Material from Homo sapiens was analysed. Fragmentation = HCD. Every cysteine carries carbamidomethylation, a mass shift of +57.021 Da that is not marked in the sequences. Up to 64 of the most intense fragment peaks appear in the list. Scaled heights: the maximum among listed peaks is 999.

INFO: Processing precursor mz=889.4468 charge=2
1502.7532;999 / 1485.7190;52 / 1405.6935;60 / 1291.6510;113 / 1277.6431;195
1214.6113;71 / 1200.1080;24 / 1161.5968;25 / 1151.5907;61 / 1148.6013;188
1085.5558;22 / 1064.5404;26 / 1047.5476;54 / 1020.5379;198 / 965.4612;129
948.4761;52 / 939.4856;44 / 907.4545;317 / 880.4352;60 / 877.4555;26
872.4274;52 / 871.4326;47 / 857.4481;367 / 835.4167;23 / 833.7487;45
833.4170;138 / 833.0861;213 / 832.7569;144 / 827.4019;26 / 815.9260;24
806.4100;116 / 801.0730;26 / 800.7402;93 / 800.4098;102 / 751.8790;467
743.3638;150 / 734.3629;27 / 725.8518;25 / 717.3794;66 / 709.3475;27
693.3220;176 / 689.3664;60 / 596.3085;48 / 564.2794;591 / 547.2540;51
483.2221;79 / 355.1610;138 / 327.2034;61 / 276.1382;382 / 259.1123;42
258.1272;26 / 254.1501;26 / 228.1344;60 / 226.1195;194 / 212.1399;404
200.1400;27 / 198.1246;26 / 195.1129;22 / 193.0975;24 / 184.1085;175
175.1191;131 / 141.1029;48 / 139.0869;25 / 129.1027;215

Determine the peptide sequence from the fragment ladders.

Given a precursor m/z of 889.4468 and a charge of 2+, the neutral mass equals 1776.879 Da.

Start at 19.018 (water plus a proton) and follow the y series from the C-terminus:
y1 175.1191: +156.1013 = R
y 564.2794: +389.1603 = a gap (residues unknown)
y 693.3220: +129.0426 = E
y 806.4100: +113.0880 = L/I
y 907.4545: +101.0445 = T
y 1020.5379: +113.0834 = L/I
y 1148.6013: +128.0634 = Q
y 1277.6431: +129.0418 = E
y 1405.6935: +128.0504 = Q
y 1502.7532: +97.0597 = P
From the last y ion to the intact peptide (MH+): 275.13 = a gap that fits F + Q, or K + M(+15.99) (order open)

b ions: N-terminus first, starting mass one proton (1.007):
b2 276.1382: +275.1309 = a gap that fits F + Q, or K + M(+15.99) (order open)
b 871.4326: +595.2944 = a gap (residues unknown)
b 1214.6113: +343.1787 = a gap (residues unknown)

What the steps support is (275.1309 Da)PQEQLTLE(389.1603 Da)R; they leave the rest open. Read L as L or I.

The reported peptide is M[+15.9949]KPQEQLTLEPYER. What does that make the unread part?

M[+15.9949]K weighs 275.130, for the gap of 275.1309.
PYE weighs 389.159, for the gap of 389.1603.
Whole peptide: calculated 1776.872 Da, measured 1776.879.

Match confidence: 99%
Fragment ions: y1 at 175.1191, internal PQ-28 at 198.1246, b2-64 at 212.1399, internal PQ at 226.1195, b2-18 at 258.1272, b2-17 at 259.1123, b2 at 276.1382, internal PQE at 355.1610, internal PQEQ at 483.2221, y4-17 at 547.2540, y4 at 564.2794, internal PQEQL at 596.3085, y5 at 693.3220, y12-17^2+ at 743.3638, y12^2+ at 751.8790, y6 at 806.4100, y13^2+ at 815.9260, p-64^2+ at 857.4481, b7 at 871.4326, p-18^2+ at 880.4352, y7 at 907.4545, y8 at 1020.5379, y9 at 1148.6013, b10 at 1214.6113, y10 at 1277.6431, y11 at 1405.6935, y12-17 at 1485.7190, y12 at 1502.7532